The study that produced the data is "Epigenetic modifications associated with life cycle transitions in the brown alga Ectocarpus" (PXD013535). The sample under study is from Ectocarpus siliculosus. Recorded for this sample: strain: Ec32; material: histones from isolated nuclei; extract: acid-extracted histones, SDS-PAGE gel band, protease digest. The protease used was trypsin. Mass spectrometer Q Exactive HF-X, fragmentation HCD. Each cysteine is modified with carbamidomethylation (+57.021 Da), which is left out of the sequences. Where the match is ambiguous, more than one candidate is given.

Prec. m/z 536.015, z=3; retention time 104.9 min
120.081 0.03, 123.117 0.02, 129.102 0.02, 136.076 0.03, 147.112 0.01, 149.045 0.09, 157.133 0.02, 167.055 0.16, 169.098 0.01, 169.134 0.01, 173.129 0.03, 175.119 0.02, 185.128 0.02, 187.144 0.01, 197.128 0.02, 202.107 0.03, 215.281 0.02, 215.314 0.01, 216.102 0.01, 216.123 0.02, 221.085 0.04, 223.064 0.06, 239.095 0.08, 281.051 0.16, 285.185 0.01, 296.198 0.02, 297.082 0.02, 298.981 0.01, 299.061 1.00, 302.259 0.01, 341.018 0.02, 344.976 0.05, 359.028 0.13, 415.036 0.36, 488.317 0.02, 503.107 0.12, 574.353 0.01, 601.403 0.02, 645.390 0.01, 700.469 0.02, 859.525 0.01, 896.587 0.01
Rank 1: SLPVVITPVVLSLIR 90%
Formula: C76H136N18O19
Matched intensity: 4%
Bond coverage: 5 of 14
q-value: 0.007
Protein: HECT domain-containing protein (Esi_0112_0034, D8LCZ5)
Position in protein: 4786-4800
Protein's organism: Ectocarpus siliculosus
Measured neutral mass: 1605.023 Da
Order taken from the database: S1-T7, P8-V9, S12-I14
Annotated peaks: {"y1": 175.119, "y4": 488.317, "y5": 601.403, "y6": 700.469, "y8": 896.587, "a2": 173.129}